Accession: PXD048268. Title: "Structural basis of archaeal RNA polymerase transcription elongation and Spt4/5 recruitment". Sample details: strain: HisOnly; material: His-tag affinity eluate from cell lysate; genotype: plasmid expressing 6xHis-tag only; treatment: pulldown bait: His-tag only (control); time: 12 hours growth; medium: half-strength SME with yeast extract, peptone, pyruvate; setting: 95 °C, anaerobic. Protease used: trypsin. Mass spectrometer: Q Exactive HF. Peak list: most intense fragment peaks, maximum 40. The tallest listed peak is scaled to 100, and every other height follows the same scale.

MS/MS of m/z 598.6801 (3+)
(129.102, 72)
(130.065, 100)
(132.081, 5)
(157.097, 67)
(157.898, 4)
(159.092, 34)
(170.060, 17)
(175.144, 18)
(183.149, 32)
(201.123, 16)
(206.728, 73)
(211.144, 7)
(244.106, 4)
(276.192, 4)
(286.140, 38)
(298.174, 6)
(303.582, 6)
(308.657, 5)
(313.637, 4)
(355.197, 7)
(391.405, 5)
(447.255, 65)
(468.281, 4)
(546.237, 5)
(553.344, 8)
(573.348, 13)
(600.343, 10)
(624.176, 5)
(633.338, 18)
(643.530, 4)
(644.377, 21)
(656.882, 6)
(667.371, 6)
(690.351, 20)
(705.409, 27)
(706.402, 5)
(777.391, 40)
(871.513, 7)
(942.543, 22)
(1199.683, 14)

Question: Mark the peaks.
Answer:
mz,ion
129.102,a(2)
157.097,b(2)
286.140,b(3)
298.174,int PIS
355.197,int PISG
468.281,int PISGI
573.348,y(5)
600.343,y(12)(2+)
644.377,y(6)
656.882,y(13)(2+)
705.409,y(14)(2+)
871.513,y(8)
942.543,y(9)
1199.683,y(12)

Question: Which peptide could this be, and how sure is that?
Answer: GVEVPISGIAQVAGVNRK, 99%

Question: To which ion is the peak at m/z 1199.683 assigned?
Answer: The ion y(12) gives the peak at m/z 1199.683; it corresponds to the last 12 residues (SGIAQVAGVNRK), charge 1+.